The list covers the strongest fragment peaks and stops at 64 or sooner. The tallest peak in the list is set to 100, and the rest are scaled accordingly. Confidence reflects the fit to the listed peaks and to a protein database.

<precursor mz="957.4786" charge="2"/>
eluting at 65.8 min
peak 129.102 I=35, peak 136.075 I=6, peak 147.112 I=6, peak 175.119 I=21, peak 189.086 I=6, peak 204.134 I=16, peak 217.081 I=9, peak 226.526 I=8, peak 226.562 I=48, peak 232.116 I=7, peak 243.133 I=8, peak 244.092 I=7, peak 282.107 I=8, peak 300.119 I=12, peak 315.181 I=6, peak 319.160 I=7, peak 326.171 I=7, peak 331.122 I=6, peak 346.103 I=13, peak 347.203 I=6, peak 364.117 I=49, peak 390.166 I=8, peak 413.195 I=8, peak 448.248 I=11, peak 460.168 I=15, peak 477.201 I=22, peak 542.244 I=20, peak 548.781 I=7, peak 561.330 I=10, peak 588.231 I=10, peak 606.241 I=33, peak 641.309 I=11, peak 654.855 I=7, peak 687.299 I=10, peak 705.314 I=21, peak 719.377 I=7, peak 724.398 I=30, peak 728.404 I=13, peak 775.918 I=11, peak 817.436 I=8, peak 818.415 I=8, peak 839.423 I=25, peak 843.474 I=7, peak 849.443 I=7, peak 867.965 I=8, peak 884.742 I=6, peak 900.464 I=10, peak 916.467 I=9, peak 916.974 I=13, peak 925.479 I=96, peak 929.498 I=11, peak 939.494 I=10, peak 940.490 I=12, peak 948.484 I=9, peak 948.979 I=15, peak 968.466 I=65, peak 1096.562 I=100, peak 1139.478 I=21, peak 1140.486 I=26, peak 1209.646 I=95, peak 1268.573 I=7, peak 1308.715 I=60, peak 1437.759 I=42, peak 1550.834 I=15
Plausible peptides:
1) DTM[+15.9949]LEVIKEDYITTAR (0.99)
Elemental formula: C82H136N20O30S | Calculated mass: 1912.9452 Da | Bonds covered: 13 of 15 | Neutral mass: 1912.943 Da | Order not fixed by the main ion series: D1-T2, T14-A15
Fragment assignments:
imm. Y 136.075
y1 175.119
a2 189.086
b2 217.081
internal LE 243.133
b3-CH4SO 300.119
b3-H2O 346.103
y3 347.203
b3 364.117
internal M[+15.9949]LE 390.166
y4 448.248
b4 477.201
b5-CH4SO 542.244
y9++ 548.781
y5 561.330
b5-H2O 588.231
b5 606.241
b6-CH4SO 641.309
y11++ 654.855
b6-H2O 687.299
b6 705.314
y12++ 719.377
y6 724.398
y13++ 775.918
y14-CH4SO++ 817.436
y7 839.423
y14++ 849.443
precursor-CH4SO++ 925.479
precursor-H2O++ 948.484
precursor-H2O++ isotope 948.979
y8 968.466
y9 1096.562
y10 1209.646
y11 1308.715
y12 1437.759
y13 1550.834

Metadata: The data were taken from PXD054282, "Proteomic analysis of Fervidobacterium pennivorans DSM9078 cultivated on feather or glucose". The sample was sourced from Fervidobacterium pennivorans DSM 9078. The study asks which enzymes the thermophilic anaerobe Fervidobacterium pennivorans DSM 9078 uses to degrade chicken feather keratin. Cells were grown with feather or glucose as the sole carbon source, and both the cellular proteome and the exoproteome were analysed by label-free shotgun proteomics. Peptides were produced with trypsin as the protease. Instrument for these spectra: Orbitrap Exploris 480.